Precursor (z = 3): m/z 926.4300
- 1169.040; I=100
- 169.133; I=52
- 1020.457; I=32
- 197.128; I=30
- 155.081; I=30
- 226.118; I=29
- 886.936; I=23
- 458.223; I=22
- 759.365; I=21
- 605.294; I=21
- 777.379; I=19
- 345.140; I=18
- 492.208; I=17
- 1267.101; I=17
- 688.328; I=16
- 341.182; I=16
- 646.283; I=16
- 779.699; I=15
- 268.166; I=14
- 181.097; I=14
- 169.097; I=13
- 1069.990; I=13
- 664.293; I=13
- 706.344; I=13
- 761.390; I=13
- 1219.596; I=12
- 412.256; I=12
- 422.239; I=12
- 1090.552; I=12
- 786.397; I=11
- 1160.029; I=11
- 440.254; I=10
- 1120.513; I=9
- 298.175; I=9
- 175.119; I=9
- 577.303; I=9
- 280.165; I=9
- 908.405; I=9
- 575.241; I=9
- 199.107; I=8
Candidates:
#1 ATAPVPTVGEGYGYGHESELSQASAAAR at M+1, probability 90%
Elemental formula: C119H182N34O43 | Monoisotopic mass: 2775.3100 Da | Share of listed intensity explained: 69% | Bond coverage: 10 of 27
Fragment matches: b2-H2O at 155.081 | internal AP at 169.097 | internal PV-CO at 169.133 | y1 at 175.119 | internal PT-H2O at 181.097 | internal PV at 197.128 | internal PT at 199.107 | b3-H2O at 226.118 | internal APV at 268.166 | internal VPT-H2O at 280.165 | internal VPT at 298.175 | b4 at 341.182 | a5 at 412.256 | b5-H2O at 422.239 | b5 at 440.254 | internal ELSQ at 458.223 | y8 at 761.390 | y20^2+ at 1020.457 | y21^2+ at 1069.990 | y11 at 1090.552 | y22^2+ at 1120.513 | y23-H2O^2+ at 1160.029 | y23^2+ at 1169.040 | y12 at 1219.596 | y25^2+ at 1267.101

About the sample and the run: The sample comes from Homo sapiens. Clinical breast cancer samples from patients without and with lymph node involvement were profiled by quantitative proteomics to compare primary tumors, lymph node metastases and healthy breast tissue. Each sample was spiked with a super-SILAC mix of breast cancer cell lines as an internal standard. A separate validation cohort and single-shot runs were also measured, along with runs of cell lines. The peptides result from digestion with trypsin. Fragmented by HCD.